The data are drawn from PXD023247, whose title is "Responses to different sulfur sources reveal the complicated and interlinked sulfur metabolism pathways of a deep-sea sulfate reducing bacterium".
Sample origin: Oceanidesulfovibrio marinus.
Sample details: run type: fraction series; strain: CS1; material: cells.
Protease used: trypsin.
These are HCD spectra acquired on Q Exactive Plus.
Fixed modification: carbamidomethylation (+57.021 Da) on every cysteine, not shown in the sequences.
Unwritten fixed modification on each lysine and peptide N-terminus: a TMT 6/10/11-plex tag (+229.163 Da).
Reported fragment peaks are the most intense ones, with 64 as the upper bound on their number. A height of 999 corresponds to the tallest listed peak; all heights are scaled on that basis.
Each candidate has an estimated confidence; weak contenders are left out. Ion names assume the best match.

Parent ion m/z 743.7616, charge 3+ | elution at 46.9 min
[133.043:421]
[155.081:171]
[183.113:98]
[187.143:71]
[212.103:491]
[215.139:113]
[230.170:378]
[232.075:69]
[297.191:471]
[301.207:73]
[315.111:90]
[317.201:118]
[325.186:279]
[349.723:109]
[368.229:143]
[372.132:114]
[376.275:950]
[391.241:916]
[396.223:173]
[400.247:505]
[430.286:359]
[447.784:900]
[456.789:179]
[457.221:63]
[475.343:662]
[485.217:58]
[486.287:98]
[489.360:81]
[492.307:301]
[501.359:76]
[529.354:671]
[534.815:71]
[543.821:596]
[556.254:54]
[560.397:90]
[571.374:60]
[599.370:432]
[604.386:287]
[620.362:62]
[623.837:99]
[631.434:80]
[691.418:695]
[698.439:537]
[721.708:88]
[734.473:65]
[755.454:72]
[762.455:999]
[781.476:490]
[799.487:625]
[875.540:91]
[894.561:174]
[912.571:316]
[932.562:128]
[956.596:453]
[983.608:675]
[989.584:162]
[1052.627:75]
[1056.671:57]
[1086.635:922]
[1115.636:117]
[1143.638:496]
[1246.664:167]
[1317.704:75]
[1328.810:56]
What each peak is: 376.275: y(1) +K, 475.343: y(2) +V, 604.386: y(3) +E, 691.418: y(4) +S, 762.455: y(5) +A, 875.540: y(6) +I, 932.562: y(7) +G, 989.584: y(8) +G, 1086.635: y(9) +P, 543.821: y(9)++, 1246.664: y(10) +C, 623.837: y(10)++, 1317.704: y(11) +A, 301.207: b(1) +A, 486.287: b(4) +GAG, 599.370: b(5) +L, 698.439: b(6) +V, 799.487: b(7) +T, 912.571: b(8) +I, 983.608: b(9) +A, 1143.638: b(10) +C, 534.815: y(9)-H2O++, 781.476: b(7)-H2O, 894.561: b(8)-H2O, 571.374: a(5), 1115.636: a(10), 155.081: int PG, 187.143: int TI-CO, 212.103: int PGG, 215.139: int TI, 232.075: int AC, 315.111: int CPG, 325.186: int PGGI, 372.132: int CPGG, 396.223: int PGGIA, 133.043: imm C(cam), 230.170: whole tag
Call: AGAGLVTIACPGGIASEVK
P(correct): 0.99
Mods: only the fixed ones | Molecular formula: C92[13C]8H171N23[15N]2O29S | Share of listed intensity explained: 67% | Bond coverage: 16 of 18 | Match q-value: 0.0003 | Neutral mass: 2228.263 Da | Order not shown by the fragments: G2-G4